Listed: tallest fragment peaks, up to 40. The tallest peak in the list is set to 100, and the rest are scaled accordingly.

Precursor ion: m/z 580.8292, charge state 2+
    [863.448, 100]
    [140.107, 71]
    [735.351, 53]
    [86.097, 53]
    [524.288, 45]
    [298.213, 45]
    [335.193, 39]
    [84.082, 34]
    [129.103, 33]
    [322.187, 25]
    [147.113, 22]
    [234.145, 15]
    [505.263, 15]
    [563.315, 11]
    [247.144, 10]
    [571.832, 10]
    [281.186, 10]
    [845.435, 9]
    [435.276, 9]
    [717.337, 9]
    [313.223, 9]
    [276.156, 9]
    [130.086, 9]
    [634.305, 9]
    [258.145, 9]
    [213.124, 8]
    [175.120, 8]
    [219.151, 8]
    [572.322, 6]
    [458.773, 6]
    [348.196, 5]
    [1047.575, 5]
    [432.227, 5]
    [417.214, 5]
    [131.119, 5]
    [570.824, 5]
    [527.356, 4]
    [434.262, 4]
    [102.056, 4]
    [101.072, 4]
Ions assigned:
- 147.113: y1+
- 276.156: y2+
- 505.263: y4+
- 634.305: y5+
- 735.351: y6+
- 863.448: y7+
- 432.227: y7++
- 1047.575: y8+
- 524.288: y8++
- 298.213: b2+
- 527.356: b4+
- 129.103: y1-H2O+
- 130.086: y1-NH3+
- 258.145: y2-H2O+
- 717.337: y6-H2O+
- 845.435: y7-H2O+
- 281.186: b2-NH3+
- 572.322: prec-NH3++
- 313.223: int. K[Propionyl]K
- 84.082: immonium K-NH3
- 86.097: immonium L/I
- 101.072: immonium Q
- 102.056: immonium E
Match: LK[Propionyl]KTETQEK 90%
Modified residues: propionylation on K2 | Elemental formula: C50H89N13O18 | Calculated monoisotopic mass: 1159.6449 Da | Precursor mass error: -0.9 ppm | Matched intensity: 67% | Bond coverage: 7 of 8 | Precursor neutral mass: 1159.644 Da | Order not fixed by the main ion series: T6-Q7

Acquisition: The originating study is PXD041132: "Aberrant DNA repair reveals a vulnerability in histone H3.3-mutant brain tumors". Species of origin: Homo sapiens. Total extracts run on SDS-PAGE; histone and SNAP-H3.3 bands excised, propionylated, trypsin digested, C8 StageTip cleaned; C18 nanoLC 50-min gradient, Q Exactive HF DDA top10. Experimental condition: strain: U2OS; material: cells (histone gel bands from total extract). Enzymatic digestion was performed using trypsin. Instrument used: Q Exactive HF. Fragmentation used: HCD.